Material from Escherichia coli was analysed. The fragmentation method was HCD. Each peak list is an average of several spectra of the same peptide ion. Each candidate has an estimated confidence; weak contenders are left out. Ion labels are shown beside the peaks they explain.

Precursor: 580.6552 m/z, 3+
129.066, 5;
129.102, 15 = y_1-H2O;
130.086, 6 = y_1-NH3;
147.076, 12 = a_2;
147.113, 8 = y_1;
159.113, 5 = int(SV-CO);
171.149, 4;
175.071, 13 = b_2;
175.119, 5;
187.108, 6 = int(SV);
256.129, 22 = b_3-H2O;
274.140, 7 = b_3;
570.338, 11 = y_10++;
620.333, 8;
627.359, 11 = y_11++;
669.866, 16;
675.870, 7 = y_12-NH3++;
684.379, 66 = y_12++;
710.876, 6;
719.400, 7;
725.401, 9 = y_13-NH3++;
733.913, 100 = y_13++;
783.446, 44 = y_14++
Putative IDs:
* SSVVNNPTGRKRPAEK [very likely, 90%]
Molecular formula: C72H126N26O24
Calculated mass: 1738.9438 Da
Explained intensity: 87%
Species: Escherichia coli